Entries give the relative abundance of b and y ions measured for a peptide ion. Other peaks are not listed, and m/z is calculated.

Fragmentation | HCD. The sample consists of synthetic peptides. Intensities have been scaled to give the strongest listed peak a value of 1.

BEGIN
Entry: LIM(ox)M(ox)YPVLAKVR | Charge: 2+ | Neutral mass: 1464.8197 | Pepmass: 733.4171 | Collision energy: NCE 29
#m/z,int,label
1291.7152,0.030,b11
1239.6588,0.050,y10
1192.6469,0.770,b10
1092.6234,0.180,y9
1064.5519,0.810,b9
993.5148,0.370,b8
945.5880,0.260,y8
880.4307,0.010,b7
782.5247,1.000,y7
685.4719,0.040,y6
684.3095,0.130,b5
676.8751,0.160,y11++
646.3613,0.040,b11++
620.3331,0.590,y10++
596.8271,0.350,b10++
586.4035,0.100,y5
546.8154,0.020,y9++
521.2462,0.180,b4
473.3195,0.130,y4
402.2823,0.180,y3
391.7660,0.030,y7++
374.2108,0.190,b3
274.1874,0.730,y2
227.1754,0.120,b2
175.1190,0.260,y1
END

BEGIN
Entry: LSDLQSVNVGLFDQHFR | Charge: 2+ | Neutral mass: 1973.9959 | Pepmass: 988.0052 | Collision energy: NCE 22
#m/z,int,label
1800.8915,0.143,b16
1546.7761,0.071,y13
1418.7175,0.357,y12
1331.6855,0.143,y11
1232.6171,0.714,y10
1126.6102,0.071,b11
1118.5741,0.214,y9
1019.5057,1.000,y8
962.4843,0.143,y7
956.5048,0.428,b9
931.4632,0.143,y16++
887.9472,0.286,y15++
857.4363,0.143,b8
849.4002,0.214,y6
830.4337,0.286,y14++
773.8917,0.214,y13++
743.3934,0.214,b7
702.3318,0.143,y5
587.3049,0.286,y4
557.2930,0.214,b5
429.2344,0.071,b4
322.1874,0.143,y2
316.1503,0.071,b3
175.1190,0.214,y1
END

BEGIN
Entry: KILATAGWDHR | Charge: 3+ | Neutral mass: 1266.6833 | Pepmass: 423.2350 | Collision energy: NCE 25
#m/z,int,label
1026.5116,0.010,y9
956.5200,0.030,b9
913.4275,0.300,y8
842.3904,0.320,y7
741.3427,0.390,y6
670.3056,0.890,y5
655.4138,0.230,b7
613.2841,0.300,y4
598.3923,0.090,b6
570.3015,0.410,y10++
527.3552,0.230,b5
513.7594,1.000,y9++
457.2174,0.440,y8++
427.2048,0.610,y3
426.3075,0.130,b4
421.6988,0.460,y7++
371.1750,0.290,y6++
355.2704,0.060,b3
335.6564,0.510,y5++
312.1779,0.910,y2
307.1457,0.220,y4++
299.6998,0.010,b6++
264.1812,0.010,b5++
242.1863,0.090,b2
214.1060,0.090,y3++
175.1190,0.150,y1
156.5926,0.160,y2++
END

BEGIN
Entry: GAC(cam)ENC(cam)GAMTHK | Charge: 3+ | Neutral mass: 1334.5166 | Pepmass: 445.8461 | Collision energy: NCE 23
#m/z,int,label
918.3920,0.060,y8
804.3491,0.040,y7
692.2126,0.010,b6
644.3185,0.100,y6
604.2363,1.000,y10++
587.2970,0.040,y5
532.1820,0.010,b5
524.2209,0.210,y9++
516.2599,0.070,y4
459.6996,0.080,y8++
402.6782,0.040,y7++
385.2194,0.050,y3
322.6629,0.020,y6++
289.0965,0.070,b3
284.1717,0.030,y2
258.6336,0.010,y4++
147.1128,0.030,y1
129.0659,0.160,b2
END

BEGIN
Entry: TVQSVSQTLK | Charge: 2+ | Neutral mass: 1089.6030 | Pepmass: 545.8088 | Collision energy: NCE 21
#m/z,int,label
890.4942,0.830,y8
762.4356,0.460,y7
675.4036,0.110,y6
602.3144,0.010,b6
576.3351,0.320,y5
515.2824,0.040,b5
495.2849,0.050,y9++
489.3031,0.050,y4
445.7507,1.000,y8++
416.2140,0.050,b4
361.2445,0.040,y3
329.1819,0.210,b3
260.1969,0.020,y2
201.1234,0.550,b2
147.1128,0.050,y1
END

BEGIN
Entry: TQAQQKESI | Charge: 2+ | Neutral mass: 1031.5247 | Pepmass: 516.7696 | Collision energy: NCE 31
#m/z,int,label
901.4374,0.120,b8
814.4053,0.120,b7
803.4258,0.890,y7
732.3887,0.100,y6
604.3301,0.240,y5
476.2715,0.240,y4
429.2092,0.060,b4
301.1506,0.250,b3
230.1135,1.000,b2
219.1339,0.210,y2
132.1019,0.190,y1
END

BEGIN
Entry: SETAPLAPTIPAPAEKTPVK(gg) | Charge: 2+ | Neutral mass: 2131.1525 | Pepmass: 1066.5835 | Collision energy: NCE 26
#m/z,int,label
1872.0114,0.020,b19
1744.0004,0.060,y16
1675.8901,0.040,b17
1646.9476,0.020,y15
1533.8635,0.100,y14
1462.8264,0.950,y13
1365.7737,0.030,y12
1264.7260,0.050,y11
1151.6418,1.000,y10
1149.6150,0.030,b12
1054.5891,0.030,y9
983.5520,0.180,y8
981.5251,0.220,b10
958.5462,0.040,y18++
936.5093,0.020,b19++
908.0223,0.080,y17++
872.5038,0.550,y16++
868.4411,0.040,b9
815.4622,0.030,y6
767.4354,0.090,y14++
731.9169,0.120,y13++
686.4196,0.050,y5
670.3406,0.500,b7
599.3035,0.120,b6
558.3246,0.050,y4
486.2195,0.030,b5
457.2769,0.220,y3
389.1667,0.070,b4
318.1296,0.050,b3
261.1557,0.110,y1
217.0819,0.030,b2
END

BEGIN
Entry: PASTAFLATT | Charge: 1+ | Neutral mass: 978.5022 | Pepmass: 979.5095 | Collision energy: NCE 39
#m/z,int,label
688.3665,0.020,b7
575.2824,0.180,b6
428.2140,0.500,b5
357.1768,0.320,b4
256.1292,0.920,b3
221.1132,0.050,y2
169.0972,1.000,b2
120.0655,0.020,y1
END

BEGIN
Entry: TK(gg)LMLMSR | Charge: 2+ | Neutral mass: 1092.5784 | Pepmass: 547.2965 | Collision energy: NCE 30
#m/z,int,label
992.5380,0.030,y7
832.4420,0.020,b6
750.4001,1.000,y6
701.4014,0.030,b5
637.3160,0.420,y5
588.3174,0.030,b4
506.2755,0.180,y4
496.7726,0.100,y7++
457.2769,0.110,b3
393.1915,0.130,y3
344.1928,0.150,b2
262.1510,0.060,y2
175.1190,0.050,y1
END

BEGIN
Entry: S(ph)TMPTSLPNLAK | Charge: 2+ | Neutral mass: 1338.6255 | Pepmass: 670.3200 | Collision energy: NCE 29
#m/z,int,label
1071.5867,0.020,y10
940.5462,1.000,y9
843.4935,0.090,y8
742.4457,0.120,y7
655.4138,0.050,y6
542.3297,0.230,y5
536.2970,0.070,y10++
470.7767,0.550,y9++
400.0938,0.120,b3
269.0533,0.140,b2
218.1499,0.040,y2
147.1128,0.050,y1
END